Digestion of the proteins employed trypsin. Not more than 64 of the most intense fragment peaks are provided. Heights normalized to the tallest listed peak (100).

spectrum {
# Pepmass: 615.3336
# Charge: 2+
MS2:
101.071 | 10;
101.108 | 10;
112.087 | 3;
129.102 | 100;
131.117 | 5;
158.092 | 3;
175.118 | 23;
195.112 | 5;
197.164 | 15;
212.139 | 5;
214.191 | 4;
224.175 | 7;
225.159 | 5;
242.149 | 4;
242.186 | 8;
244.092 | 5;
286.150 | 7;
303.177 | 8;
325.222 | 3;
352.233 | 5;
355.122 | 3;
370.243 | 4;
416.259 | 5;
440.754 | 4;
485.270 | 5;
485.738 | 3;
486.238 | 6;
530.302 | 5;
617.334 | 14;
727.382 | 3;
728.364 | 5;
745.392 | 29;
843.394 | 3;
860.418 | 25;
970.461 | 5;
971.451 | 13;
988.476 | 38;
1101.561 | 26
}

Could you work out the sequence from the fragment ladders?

From precursor m/z 615.3336 and charge 2+, the neutral mass comes to 1228.653 Da.

y fragments, read from the C-terminus, starting with one water and one proton (19.018):
y1 175.118: +156.100 = R
y2 303.177: +128.059 = Q
y3 416.259: +113.082 = L/I
y4 530.302: +114.043 = N
y5 617.334: +87.032 = S
y6 745.392: +128.058 = Q
y7 860.418: +115.026 = D
y8 988.476: +128.058 = Q
y9 1101.561: +113.085 = L/I
Remaining mass between the last y ion and MH+: 128.10 = K

Starting from a proton (1.007), the b series reads from the N-terminus:
b2 242.186: +241.179 = tentatively K + L/I, order unknown
b3 370.243: +128.057 = Q
b4 485.270: +115.027 = D

Assigned peptide KLQDQSNIQR, theoretical mass 1228.652 Da. The ladders do not distinguish L from I.

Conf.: 0.99
Assignments:
  101.071 imm. Q
  101.108 a(1)
  112.087 imm. R-NH3
  158.092 y(1)-NH3
  175.118 y(1)
  214.191 a(2)
  224.175 b(2)-H2O
  225.159 b(2)-NH3
  242.149 internal LQ
  242.186 b(2)
  244.092 internal QD
  286.150 y(2)-NH3
  303.177 y(2)
  352.233 b(3)-H2O
  370.243 b(3)
  416.259 y(3)
  485.270 b(4)
  485.738 y(8)-H2O^2
  530.302 y(4)
  617.334 y(5)
  727.382 y(6)-H2O
  728.364 y(6)-NH3
  745.392 y(6)
  843.394 y(7)-NH3
  860.418 y(7)
  970.461 y(8)-H2O
  971.451 y(8)-NH3
  988.476 y(8)
  1101.561 y(9)